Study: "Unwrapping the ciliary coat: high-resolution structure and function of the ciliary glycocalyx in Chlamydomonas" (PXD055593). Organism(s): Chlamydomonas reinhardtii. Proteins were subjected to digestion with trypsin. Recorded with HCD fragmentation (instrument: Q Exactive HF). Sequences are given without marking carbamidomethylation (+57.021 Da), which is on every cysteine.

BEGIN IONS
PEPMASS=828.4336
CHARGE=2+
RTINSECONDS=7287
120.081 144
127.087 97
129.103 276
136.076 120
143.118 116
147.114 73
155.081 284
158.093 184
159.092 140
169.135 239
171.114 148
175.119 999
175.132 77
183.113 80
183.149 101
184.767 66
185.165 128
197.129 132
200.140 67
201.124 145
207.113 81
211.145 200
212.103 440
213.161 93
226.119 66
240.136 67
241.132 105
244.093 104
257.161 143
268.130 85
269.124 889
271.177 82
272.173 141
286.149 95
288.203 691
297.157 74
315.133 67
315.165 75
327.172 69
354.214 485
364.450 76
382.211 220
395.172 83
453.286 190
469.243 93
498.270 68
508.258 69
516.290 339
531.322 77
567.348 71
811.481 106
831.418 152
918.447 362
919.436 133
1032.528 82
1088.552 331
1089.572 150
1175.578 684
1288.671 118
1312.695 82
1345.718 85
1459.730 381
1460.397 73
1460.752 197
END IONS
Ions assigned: 175.12 y1 +R, 288.20 y2 +L, 516.29 y5 +GNG, 831.42 y7 +WE, 918.45 y8 +S, 1088.55 y10 +GI, 1175.58 y11 +S, 1288.67 y12 +I, 1459.73 y15 +GGG, 197.13 b2 +VP, 158.09 y1-17, 271.18 y2-17, 169.14 a2, 127.09 internal PG-28, 143.12 internal GI-28, 155.08 internal PG, 171.11 internal GI, 183.11 internal IS-18, 201.12 internal IS, 212.10 internal PGG, 269.12 internal PGGG, 315.17 internal GGIS, 382.21 internal PGGGI, 469.24 internal PGGGIS, 159.09 W immonium
Candidates:
1. VPGGGISGISWEGNGLR: 99%
Modifications: none
Theoretical neutral mass: 1654.8427 Da
Protein match: Intraflagellar transport protein 121 (CHLRE_11g475000v5, A8JFR3)
Species: Chlamydomonas reinhardtii
Measured neutral mass: 1654.853 Da
Residues whose order the peaks leave open: V1-P2, G8-I9, W11-E12, G13-G15